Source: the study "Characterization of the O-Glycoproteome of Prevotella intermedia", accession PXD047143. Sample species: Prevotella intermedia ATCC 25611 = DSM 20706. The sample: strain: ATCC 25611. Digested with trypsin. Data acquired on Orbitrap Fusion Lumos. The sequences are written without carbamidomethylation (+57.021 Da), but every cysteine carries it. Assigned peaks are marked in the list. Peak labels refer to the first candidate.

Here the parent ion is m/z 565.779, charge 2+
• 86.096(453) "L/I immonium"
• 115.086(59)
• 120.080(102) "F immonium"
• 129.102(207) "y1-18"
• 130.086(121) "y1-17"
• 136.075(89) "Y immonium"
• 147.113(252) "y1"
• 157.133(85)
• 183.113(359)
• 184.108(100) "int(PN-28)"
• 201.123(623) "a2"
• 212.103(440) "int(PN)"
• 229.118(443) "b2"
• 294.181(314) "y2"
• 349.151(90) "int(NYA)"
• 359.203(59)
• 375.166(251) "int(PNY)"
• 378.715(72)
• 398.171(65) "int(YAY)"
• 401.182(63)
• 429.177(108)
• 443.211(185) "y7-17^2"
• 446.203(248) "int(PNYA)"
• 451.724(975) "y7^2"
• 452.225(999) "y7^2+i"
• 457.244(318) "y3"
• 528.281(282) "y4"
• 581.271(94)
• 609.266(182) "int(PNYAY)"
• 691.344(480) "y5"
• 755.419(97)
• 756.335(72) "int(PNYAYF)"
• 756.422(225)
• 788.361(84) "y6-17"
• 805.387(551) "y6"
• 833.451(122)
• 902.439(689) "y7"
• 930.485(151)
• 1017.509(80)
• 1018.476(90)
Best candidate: LDPNYAYFK
Chance of being right: 0.99
Alternatives: none
Mods: none
Monoisotopic mass: 1129.5444 Da
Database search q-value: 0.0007
Observed mass: 1129.543 Da
Residues the ladder does not order: L1-D2